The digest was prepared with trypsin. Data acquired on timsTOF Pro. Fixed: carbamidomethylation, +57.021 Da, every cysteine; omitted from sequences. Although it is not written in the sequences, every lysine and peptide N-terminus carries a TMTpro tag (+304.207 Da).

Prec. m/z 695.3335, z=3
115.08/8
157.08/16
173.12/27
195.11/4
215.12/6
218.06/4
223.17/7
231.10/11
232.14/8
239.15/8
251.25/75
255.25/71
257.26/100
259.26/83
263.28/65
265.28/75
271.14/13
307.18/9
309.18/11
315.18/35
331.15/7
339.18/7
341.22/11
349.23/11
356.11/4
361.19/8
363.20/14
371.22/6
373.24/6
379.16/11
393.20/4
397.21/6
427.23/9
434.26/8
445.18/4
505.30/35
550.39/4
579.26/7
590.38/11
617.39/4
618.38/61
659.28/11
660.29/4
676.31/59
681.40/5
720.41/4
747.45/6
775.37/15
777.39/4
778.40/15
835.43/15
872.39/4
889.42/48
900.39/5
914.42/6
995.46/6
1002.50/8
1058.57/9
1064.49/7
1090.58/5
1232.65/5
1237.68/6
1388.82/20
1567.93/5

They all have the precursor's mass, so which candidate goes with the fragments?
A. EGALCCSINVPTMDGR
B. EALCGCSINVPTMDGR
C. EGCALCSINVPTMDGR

Best fit: B
Matched b and y ions stand at 9 for A, 12 for B and 9 for C.

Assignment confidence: 0.99
Explained peaks: 232.14 is y2, 579.26 is y5, 676.31 is y6, 775.37 is y7, 889.42 is y8, 1002.50 is y9, 434.26 is b1, 505.30 is b2, 618.38 is b3, 778.40 is b4, 835.43 is b5, 995.46 is b6, 215.12 is y2-NH3, 231.10 is y4-NH3++, 659.28 is y6-NH3, 872.39 is y8-NH3, 1064.49 is b7-H2O, 590.38 is a3, 445.18 is PTMD internal